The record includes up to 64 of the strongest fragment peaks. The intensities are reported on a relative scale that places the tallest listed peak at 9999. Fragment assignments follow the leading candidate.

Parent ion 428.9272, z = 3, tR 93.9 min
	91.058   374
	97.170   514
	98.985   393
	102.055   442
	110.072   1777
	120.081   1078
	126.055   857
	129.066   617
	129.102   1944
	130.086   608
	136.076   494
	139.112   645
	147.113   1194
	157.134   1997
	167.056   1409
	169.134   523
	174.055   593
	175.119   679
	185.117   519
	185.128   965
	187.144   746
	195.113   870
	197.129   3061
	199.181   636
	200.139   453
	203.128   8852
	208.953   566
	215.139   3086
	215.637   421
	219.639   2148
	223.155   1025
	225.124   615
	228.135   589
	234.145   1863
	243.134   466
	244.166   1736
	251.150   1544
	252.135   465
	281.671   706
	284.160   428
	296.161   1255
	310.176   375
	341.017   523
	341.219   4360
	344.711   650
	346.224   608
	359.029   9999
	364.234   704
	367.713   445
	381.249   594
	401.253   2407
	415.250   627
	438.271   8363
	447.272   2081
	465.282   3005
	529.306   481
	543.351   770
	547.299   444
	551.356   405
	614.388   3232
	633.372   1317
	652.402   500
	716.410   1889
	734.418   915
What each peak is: y4 = 438.271, y3 = 341.219, b4 = 465.282, y4 2+ = 219.639, b4-H2O = 447.272, y1-H2O = 129.102, b7-H2O = 716.410, imm H = 110.072, y2 = 244.166, b2 = 251.150, b6 = 633.372, y1 = 147.113, a2 = 223.155, b7 = 734.418, b5 2+ = 281.671, b3 = 364.234, b8-H2O 2+ = 415.250, y1-NH3 = 130.086, b3-H2O = 346.224, y6 = 652.402, b7 2+ = 367.713, y5 = 551.356
Proposed sequence: HILTPATLPPPK (prob. 0.99)
Modified residues: none; Mass error: -0.3 ppm; Matched intensity: 40%; Bonds covered: 10 of 11; Measured neutral mass: 1283.760 Da

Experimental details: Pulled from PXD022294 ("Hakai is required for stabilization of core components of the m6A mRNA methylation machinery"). Origin (species): Drosophila melanogaster. Cleaved with trypsin. Fragment spectra were generated by HCD and measured on Q Exactive Plus.